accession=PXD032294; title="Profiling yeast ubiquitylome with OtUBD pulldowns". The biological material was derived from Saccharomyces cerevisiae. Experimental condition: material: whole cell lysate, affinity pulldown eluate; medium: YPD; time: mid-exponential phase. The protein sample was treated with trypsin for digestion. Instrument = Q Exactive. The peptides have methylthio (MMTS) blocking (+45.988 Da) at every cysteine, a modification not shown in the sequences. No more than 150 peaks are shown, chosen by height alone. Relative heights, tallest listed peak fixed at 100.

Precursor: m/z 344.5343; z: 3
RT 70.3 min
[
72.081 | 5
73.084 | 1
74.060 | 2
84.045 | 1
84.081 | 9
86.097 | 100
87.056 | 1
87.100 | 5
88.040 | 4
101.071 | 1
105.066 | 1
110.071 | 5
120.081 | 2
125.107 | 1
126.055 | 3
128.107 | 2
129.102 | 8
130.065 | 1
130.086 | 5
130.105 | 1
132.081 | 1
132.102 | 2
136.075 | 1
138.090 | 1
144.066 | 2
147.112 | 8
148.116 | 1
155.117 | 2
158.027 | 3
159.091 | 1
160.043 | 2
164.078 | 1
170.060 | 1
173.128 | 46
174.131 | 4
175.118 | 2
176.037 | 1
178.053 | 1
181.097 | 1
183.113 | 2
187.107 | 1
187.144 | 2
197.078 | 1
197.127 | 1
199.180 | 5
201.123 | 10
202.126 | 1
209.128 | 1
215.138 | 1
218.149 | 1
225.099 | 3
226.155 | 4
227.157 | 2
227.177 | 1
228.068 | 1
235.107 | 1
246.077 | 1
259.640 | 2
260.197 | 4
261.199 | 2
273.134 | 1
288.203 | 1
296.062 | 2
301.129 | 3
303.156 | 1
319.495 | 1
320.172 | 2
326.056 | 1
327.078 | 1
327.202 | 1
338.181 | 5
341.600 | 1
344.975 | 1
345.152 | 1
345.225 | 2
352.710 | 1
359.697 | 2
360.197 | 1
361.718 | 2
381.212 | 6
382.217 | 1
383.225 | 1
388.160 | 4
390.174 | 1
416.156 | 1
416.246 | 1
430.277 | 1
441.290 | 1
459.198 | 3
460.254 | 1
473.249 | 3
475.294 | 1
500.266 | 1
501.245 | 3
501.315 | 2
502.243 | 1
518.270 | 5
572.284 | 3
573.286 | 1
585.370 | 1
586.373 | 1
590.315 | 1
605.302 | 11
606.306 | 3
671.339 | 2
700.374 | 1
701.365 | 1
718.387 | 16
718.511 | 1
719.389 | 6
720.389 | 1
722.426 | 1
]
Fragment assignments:
y(1)++ 74.06
K-NH3 immonium 84.08
L/I immonium 86.10
L/I immonium 13C 87.10
H immonium 110.07
y(1)-H2O 129.10
y(1)-NH3 130.09
y(1)-H2O 13C 130.11
Y immonium 136.08
y(1) 147.11
y(1) 13C 148.12
a(2) 173.13
a(2) 13C 174.13
b(2)-H2O 183.11
internal IL-CO 199.18
b(2) 201.12
b(2) 13C 202.13
y(2) 218.15
internal SH 225.10
internal IL 227.18
internal YA 235.11
y(4)++ 259.64
internal HY-CO 273.13
internal HY 301.13
y(5)++ 303.16
internal LSH-H2O 320.17
internal LSH 338.18
y(6)++ 359.70
y(6)++ 13C 360.20
y(3) 381.21
y(3) 13C 382.22
internal SHY 388.16
internal SHYA 459.20
y(4)-NH3 501.25
y(4)-NH3 13C 502.24
y(4) 518.27
y(5) 605.30
y(5) 13C 606.31
y(6)-H2O 700.37
y(6)-NH3 701.37
y(6) 718.39
y(6) 13C 719.39
y(6) 13C2 720.39
Top candidate: LSILSHYAK (confidence 0.99)
Theoretical neutral mass: 1030.5811 Da; Precursor mass error: -0.1 ppm; Cleavages seen: 7 of 8; Organism: Saccharomyces cerevisiae; Observed mass: 1030.581 Da; Residues the ladder does not order: L1-S2